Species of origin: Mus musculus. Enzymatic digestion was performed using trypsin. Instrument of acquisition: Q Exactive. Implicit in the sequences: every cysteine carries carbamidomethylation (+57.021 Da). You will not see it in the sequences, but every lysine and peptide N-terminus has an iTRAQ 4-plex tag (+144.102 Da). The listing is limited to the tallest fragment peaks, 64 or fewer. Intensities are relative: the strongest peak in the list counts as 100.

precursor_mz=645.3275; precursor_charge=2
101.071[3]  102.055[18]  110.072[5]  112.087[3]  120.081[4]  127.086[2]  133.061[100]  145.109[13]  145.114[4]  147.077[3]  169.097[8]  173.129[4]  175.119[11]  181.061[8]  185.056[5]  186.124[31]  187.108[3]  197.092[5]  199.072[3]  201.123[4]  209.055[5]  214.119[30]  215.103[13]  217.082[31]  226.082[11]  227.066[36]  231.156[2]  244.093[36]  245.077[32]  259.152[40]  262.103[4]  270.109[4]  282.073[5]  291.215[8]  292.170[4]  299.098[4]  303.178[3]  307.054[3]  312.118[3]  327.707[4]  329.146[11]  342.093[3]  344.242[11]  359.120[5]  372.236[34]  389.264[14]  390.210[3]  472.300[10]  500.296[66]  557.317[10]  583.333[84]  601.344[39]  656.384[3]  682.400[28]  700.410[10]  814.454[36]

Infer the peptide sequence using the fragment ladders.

The uncharged mass of the precursor at m/z 645.3275 (2+) is 1288.640 Da.

b-ion series, N-terminus onward, starting at 1.007 (a proton):
b1 259.152: +258.145 = N with the terminal +144.10
b2 372.236: +113.084 = L/I
b3 500.296: +128.060 = Q
b4 601.344: +101.048 = T
b5 700.410: +99.066 = V
b6 814.454: +114.044 = N
From the final b ion to the whole peptide (MH+ minus water): 457.18 = a gap (residues unknown)

These steps get as far as NLQTVN{457.18}, leaving the gaps open. Read L as L or I.

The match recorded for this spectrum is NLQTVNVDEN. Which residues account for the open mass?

VDEN accounts for the 457.18 gap (calc. 457.181).
The whole peptide comes to 1288.638 Da, against 1288.640 measured.

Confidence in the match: firm
Assignments:
m/z 133.06: y_1
m/z 583.33: b_4-H2O
m/z 500.30: b_3
m/z 259.15: b_1
m/z 601.34: b_4
m/z 814.45: b_6
m/z 244.09: y_2-H2O
m/z 372.24: b_2
m/z 245.08: y_2-NH3
m/z 186.12: internal-VN-CO
m/z 214.12: internal-VN
m/z 682.40: b_5-H2O
m/z 102.06: immonium E
m/z 215.10: internal-VD
m/z 145.11: whole tag
m/z 329.15: internal-NVD
m/z 344.24: a_2
m/z 700.41: b_5
m/z 472.30: a_3
m/z 359.12: y_3-H2O
m/z 173.13: internal-TV-CO
m/z 262.10: y_2
m/z 201.12: internal-TV
m/z 187.11: internal-VD-CO
m/z 101.07: immonium Q
m/z 231.16: a_1